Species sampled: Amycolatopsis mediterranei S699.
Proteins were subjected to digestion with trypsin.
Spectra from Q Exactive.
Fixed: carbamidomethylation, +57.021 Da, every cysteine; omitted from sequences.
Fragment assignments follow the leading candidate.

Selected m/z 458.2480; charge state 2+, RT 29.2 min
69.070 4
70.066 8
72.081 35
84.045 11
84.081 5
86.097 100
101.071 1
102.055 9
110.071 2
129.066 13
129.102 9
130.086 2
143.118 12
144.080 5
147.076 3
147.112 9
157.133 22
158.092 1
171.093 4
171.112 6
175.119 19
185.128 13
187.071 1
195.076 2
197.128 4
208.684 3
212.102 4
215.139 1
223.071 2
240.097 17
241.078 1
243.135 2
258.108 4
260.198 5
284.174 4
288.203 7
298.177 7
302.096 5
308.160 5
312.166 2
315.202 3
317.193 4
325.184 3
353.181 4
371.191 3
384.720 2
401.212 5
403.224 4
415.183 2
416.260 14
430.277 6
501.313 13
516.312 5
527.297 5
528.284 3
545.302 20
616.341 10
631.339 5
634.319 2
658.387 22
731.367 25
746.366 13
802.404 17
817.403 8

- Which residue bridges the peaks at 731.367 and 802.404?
  The two peaks differ by 71.037; this matches alanine (A), residue mass 71.037.

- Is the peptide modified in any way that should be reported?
  No, none to report.

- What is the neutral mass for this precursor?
  The calculation (m/z − 1.00728) × 2 returns 914.481 Da.

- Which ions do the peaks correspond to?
  imm L/I 86.097
a(2) 157.133
y(1)-NH3 158.092
y(1) 175.119
b(2) 185.128
int AD 187.071
int ADD 302.096
y(3) 317.193
b(4) 415.183
y(4) 430.277
y(5) 501.313
y(6) 616.341
y(7) 731.367
y(8) 802.404

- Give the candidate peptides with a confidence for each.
  - IADDALAAR | 99%
Likely also present: EQLEQLR (2+), giving b(2) 258.108, y(2) 288.203, b(3) 371.191, y(3) 416.260, y(4) 545.302, y(5) 658.387